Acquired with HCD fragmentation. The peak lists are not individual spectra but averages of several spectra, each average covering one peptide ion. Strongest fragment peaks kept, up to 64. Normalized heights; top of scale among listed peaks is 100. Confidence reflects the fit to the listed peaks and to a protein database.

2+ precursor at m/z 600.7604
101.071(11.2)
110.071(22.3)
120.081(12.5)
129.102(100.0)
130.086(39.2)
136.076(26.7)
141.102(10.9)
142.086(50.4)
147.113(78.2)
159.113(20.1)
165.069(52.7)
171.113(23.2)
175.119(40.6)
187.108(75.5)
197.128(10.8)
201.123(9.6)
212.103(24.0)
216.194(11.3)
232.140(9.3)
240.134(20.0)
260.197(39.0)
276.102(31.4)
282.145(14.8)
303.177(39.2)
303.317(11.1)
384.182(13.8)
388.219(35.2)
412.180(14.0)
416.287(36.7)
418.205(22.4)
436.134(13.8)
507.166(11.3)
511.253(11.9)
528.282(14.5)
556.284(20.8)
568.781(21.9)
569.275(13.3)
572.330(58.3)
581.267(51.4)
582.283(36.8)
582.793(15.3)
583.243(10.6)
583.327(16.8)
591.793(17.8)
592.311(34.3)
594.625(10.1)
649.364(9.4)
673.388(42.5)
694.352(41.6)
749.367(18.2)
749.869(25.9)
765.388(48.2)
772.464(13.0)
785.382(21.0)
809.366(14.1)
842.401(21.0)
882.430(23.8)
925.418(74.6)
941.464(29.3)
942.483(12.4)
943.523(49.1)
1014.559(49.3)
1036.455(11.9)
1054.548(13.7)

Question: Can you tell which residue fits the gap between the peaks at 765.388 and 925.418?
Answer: It works out to 160.030, which fits cysteine (C) with carbamidomethylation (residue mass 160.031).

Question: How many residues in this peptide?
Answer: Residue count: 10.

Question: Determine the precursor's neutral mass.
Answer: Taking the proton mass 1.00728 off the m/z and then multiplying by 2 gives 1199.506 Da.

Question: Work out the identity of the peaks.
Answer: 175.12 y1+ +R; 232.14 y2+ +G; 303.18 y3+ +A; 418.21 y4+ +D; 581.27 y5+ +Y; 694.35 y6+ +L; 765.39 y7+ +A; 925.42 y8+ +C(+57.02); 276.10 b2+ +M(+15.99)Q; 436.13 b3+ +C(+57.02); 507.17 b4+ +A; 1036.46 y9-NH3+; 212.10 b2-CH4SO+; 101.07 imm Q; 136.08 imm Y

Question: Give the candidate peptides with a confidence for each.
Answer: {"M(+15.99)QC(+57.02)ALYDAGR": "99%"}

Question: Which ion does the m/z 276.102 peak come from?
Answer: m/z 276.102 is b2+: the first 2 residues (MQ), charge 1+.